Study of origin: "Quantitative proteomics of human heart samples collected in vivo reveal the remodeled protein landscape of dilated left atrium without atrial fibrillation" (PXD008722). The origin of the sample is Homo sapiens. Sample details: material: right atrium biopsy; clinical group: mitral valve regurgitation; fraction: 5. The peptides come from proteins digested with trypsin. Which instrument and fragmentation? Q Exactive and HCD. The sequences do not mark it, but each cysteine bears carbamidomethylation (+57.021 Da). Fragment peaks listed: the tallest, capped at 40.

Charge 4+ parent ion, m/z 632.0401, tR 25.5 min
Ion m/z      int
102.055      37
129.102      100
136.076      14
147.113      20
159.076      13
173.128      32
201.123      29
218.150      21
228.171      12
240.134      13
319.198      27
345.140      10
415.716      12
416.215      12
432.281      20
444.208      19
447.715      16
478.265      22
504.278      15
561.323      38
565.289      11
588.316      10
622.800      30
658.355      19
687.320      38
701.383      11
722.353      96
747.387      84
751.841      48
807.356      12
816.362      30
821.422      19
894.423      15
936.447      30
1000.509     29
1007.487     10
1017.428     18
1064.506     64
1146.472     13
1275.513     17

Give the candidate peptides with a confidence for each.
VKEMNERLEDEEEM[Oxidation]N[Deamidated]AELTAK
Probability: 0.95

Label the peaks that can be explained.
m/z 147.113: y1
m/z 218.150: y2
m/z 319.198: y3
m/z 432.281: y4
m/z 561.323: y5
m/z 747.387: y7
m/z 894.423: y8
m/z 447.715: y8^2
m/z 228.171: b2
m/z 565.289: b9^2
m/z 622.800: b10^2
m/z 687.320: b11^2
m/z 751.841: b12^2
m/z 816.362: b13^2
m/z 129.102: y1-H2O
m/z 201.123: y2-NH3
m/z 415.716: y8-CH4SO^2
m/z 807.356: b13-H2O^2
m/z 102.055: imm. E
m/z 416.215: y8-CH4SO^2 13C